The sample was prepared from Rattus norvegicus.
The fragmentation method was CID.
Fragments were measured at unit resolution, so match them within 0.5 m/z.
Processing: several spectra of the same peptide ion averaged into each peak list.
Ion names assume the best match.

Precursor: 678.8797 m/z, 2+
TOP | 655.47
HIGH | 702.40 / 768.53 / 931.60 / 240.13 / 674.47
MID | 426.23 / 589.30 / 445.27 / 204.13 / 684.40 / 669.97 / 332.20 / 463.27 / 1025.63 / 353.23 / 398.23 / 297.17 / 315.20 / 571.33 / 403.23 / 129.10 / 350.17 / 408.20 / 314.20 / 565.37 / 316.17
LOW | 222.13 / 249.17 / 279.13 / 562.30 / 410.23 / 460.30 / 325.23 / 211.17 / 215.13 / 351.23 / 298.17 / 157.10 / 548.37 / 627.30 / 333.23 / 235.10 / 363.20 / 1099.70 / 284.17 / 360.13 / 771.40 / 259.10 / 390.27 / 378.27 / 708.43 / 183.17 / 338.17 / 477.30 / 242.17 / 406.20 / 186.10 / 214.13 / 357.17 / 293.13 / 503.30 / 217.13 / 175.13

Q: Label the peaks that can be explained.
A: y1-H2O = 129.10; y2 = 204.13; b2-H2O = 222.13; b2 = 240.13; b3-H2O = 279.13; b3 = 297.17; y3-H2O = 314.20; y3-NH3 = 315.20; y3 = 332.20; a4 = 398.23; b4-H2O = 408.20; b4 = 426.23; y4 = 445.27; b5-H2O = 571.33; b5 = 589.30; y6 = 655.47; parent-H2O^2 = 669.97; a6 = 674.47; b6-H2O = 684.40; b6 = 702.40; y7 = 768.53; a7 = 771.40; y8 = 931.60; b9 = 1025.63; y10-H2O = 1099.70

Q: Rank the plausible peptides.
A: Q[Gln->pyro-Glu]KGEYLPLLQGK
Probability correct: 0.99

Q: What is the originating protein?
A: Ornithine transcarbamylase, mitochondrial (Otc, P00481), residues 69 to 80.

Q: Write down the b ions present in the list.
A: b2, b3, b4, b5, b6 and b9.

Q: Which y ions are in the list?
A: y2, y3, y4, y6, y7 and y8.

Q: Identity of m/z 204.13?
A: The signal at m/z 204.13 corresponds to y2, namely the last 2 residues (GK), charge 1+.